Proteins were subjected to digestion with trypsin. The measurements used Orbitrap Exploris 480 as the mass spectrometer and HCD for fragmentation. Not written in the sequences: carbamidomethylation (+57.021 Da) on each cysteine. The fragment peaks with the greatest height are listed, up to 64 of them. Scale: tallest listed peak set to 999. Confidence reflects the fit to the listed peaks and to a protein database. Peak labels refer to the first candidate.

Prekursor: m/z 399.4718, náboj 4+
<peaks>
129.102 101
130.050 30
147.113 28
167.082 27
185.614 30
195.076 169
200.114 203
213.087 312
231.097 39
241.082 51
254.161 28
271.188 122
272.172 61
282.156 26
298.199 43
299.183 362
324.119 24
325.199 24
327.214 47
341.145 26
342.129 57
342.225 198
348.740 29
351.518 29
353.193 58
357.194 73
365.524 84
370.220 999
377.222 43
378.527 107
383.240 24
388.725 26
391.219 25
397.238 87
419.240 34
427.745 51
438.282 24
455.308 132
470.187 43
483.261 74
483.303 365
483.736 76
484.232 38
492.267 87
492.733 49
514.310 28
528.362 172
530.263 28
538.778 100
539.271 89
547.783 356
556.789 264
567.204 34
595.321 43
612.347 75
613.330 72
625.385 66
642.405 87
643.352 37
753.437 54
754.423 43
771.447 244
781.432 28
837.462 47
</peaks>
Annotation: {"492.267": "y9 2+", "556.789": "y10 2+", "483.303": "b4", "612.347": "b5", "754.423": "b7", "483.261": "y9-H2O 2+", "547.783": "y10-H2O 2+", "595.321": "b5-NH3", "455.308": "a4"}
Top hit: RQVVEAAQAPIQER
Match probability: 45%
Measured neutral mass: 1593.858 Da